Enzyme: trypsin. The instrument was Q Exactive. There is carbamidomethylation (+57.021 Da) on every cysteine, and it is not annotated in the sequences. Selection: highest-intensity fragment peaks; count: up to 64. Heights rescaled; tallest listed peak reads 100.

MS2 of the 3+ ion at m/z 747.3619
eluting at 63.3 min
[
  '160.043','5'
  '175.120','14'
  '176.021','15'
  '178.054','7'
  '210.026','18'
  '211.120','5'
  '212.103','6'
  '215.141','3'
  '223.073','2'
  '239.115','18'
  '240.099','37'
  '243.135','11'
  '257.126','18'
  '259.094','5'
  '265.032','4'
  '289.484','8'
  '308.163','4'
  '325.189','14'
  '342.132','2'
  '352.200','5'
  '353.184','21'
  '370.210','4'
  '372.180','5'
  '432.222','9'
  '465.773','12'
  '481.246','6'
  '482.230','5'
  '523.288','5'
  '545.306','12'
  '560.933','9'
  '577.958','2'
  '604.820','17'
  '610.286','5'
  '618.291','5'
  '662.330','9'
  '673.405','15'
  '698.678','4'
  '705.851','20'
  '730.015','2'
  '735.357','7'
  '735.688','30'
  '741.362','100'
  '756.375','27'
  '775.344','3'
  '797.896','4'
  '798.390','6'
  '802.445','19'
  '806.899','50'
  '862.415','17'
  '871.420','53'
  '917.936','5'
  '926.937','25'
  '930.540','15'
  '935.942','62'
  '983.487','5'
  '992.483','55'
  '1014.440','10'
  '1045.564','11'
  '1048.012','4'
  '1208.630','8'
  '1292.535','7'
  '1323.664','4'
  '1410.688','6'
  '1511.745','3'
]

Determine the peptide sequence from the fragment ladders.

The precursor is at m/z 747.3619, its charge is 3+, and its neutral mass is 2239.064 Da.

For the y series, read from the C-terminus and start from water plus a proton (19.018):
y1 175.120: +156.102 = R
y3 432.222: +257.102 = perhaps A + W, or C(+57.02) + P, or E + Q (order unknown)
y4 545.306: +113.084 = L/I
y5 673.405: +128.099 = K
y6 802.445: +129.040 = E
y7 930.540: +128.095 = K
y8 1045.564: +115.024 = D
y9 1208.630: +163.066 = Y
y10 1323.664: +115.034 = D
y11 1410.688: +87.024 = S
y12 1511.745: +101.057 = T
Spacing between the final y ion and MH+: 728.33 = residues not identified by this step

The b series is read from the N-terminus and starts from a proton (1.007):
b2 257.126: +256.119 = perhaps Q + Q
b3 370.210: +113.084 = L/I

Given the precursor mass, the b ion at 370.210 and the y ion at 1511.745 break bonds that are 359.12 apart: residues not identified by this step

The steps fix (256.119 Da)L(359.12 Da)TSDYDKEKL(257.102 Da)R, where a mass stands for residues that they leave open. I and L are not distinguished.

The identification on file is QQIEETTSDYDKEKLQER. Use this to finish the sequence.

256.119 = QQ (calculated 256.117)
359.12 = EET (calculated 359.133)
257.102 = QE (calculated 257.101)
The peptide's calculated mass is 2239.060 Da.

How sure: almost certain, 99%
Peak identities: {"y1": 175.120, "int IE-CO": 215.141, "b2-H2O": 239.115, "b2-NH3": 240.099, "int IE": 243.135, "b2": 257.126, "int EE": 259.094, "b3-H2O": 352.200, "b3-NH3": 353.184, "b3": 370.210, "int IEE": 372.180, "y3": 432.222, "y7++": 465.773, "b4-H2O": 481.246, "b4-NH3": 482.230, "y8++": 523.288, "y4": 545.306, "y9++": 604.820, "b5-H2O": 610.286, "y10++": 662.330, "y5": 673.405, "y11++": 705.851, "parent-H2O+++": 741.362, "y12++": 756.375, "b13-H2O++": 775.344, "y13-H2O++": 797.896, "y13-NH3++": 798.390, "y6": 802.445, "y13++": 806.899, "y14-H2O++": 862.415, "y14++": 871.420, "y15-H2O++": 926.937, "y7": 930.540, "y15++": 935.942, "y16-H2O++": 983.487, "y16++": 992.483, "b9-H2O": 1014.440, "y8": 1045.564, "y9": 1208.630, "b11-H2O": 1292.535, "y10": 1323.664, "y11": 1410.688, "y12": 1511.745}